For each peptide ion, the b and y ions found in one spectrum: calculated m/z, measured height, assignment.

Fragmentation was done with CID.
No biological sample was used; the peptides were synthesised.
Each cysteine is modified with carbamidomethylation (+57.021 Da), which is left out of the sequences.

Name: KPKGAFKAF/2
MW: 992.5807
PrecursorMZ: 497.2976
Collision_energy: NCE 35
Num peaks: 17
166.0863 10 y1+
226.1550 21 b2+
237.1234 16 y2+
354.2500 5 b3+
365.2183 4 y3+
379.2396 31 b7++
384.7238 5 y7++
414.7581 100 b8++
433.2502 21 y8++
482.3085 4 b5+
512.2867 2 y4+
629.3770 15 b6+
640.3453 13 y6+
757.4719 31 b7+
768.4403 26 y7+
828.5090 3 b8+
865.4930 20 y8+

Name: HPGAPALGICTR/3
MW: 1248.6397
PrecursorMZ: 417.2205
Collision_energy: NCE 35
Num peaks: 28
175.1190 3 y1+
218.6023 7 y3++
230.6188 2 b5++
235.1190 2 b2+
266.1373 3 b6++
275.1443 20 y4++
276.1666 8 y2+
303.6550 68 y5++
322.6794 48 b7++
351.1901 55 b8++
360.1971 31 y6++
363.1775 4 b4+
395.7156 4 y7++
407.7321 100 b9++
436.1973 74 y3+
460.2303 2 b5+
479.7606 1 y9++
487.7475 15 b10++
508.2713 2 y10++
531.2674 49 b6+
538.2713 4 b11++
549.2814 19 y4+
556.7977 1 y11++
606.3028 54 y5+
644.3515 31 b7+
701.3729 28 b8+
719.3868 2 y6+
814.4570 2 b9+

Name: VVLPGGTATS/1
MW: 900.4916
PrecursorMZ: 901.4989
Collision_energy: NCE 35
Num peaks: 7
466.3024 1 b5+
523.3239 2 b6+
590.2780 100 y7+
624.3715 4 b7+
695.4086 13 b8+
703.3621 34 y8+
796.4564 23 b9+

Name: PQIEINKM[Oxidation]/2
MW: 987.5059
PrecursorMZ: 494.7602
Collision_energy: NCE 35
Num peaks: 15
166.0532 27 y1+
226.1186 78 b2+
294.1482 10 y2+
339.2027 29 b3+
408.1911 21 y3+
412.2372 6 b7++
446.2339 5 y7++
468.2453 27 b4+
521.2752 22 y4+
581.3293 17 b5+
650.3178 44 y5+
695.3723 10 b6+
763.4019 100 y6+
823.4672 54 b7+
891.4604 5 y7+

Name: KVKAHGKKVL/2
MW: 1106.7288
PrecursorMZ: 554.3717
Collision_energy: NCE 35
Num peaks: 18
228.1707 3 b2+
356.2656 6 b3+
359.2653 5 y3+
375.2427 6 b7++
427.3027 4 b4+
439.2902 42 b8++
440.7900 21 y8++
487.3603 7 y4+
488.8244 100 b9++
490.3242 50 y9++
544.3817 2 y5+
621.3831 10 b6+
681.4406 10 y6+
749.4781 25 b7+
752.4777 16 y7+
877.5731 6 b8+
880.5727 13 y8+
979.6411 4 y9+

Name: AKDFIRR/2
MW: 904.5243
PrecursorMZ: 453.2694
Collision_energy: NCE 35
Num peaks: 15
175.1190 43 y1+
200.1394 11 b2+
288.1630 11 b5++
296.1899 100 y4++
315.1663 18 b3+
331.2201 6 y2+
353.7034 45 y5++
366.2136 3 b6++
417.7509 17 y6++
444.3041 94 y3+
462.2347 3 b4+
575.3188 7 b5+
591.3726 22 y4+
706.3995 13 y5+
731.4199 32 b6+

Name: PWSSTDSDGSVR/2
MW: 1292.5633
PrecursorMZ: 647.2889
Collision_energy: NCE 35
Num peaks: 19
274.1874 2 y2+
284.1393 30 b2+
371.1714 11 b3+
418.2408 18 y4+
458.2034 3 b4+
533.2678 5 y5+
559.2511 2 b5+
598.7626 7 y11++
620.2998 28 y6+
674.2780 10 b6+
735.3268 15 y7+
761.3101 1 b7+
836.3745 13 y8+
876.3370 11 b8+
923.4065 24 y9+
1010.4385 100 y10+
1020.3905 2 b10+
1119.4589 1 b11+
1196.5178 8 y11+

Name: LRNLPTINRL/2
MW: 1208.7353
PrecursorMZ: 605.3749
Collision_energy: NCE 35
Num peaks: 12
270.1924 3 b2+
384.2354 3 b3+
402.2459 2 y3+
497.3195 6 b4+
539.8276 15 b9++
548.8329 100 y9++
695.4199 3 b6+
713.4304 16 y6+
808.5040 5 b7+
826.5145 5 y7+
922.5469 3 b8+
940.5574 10 y8+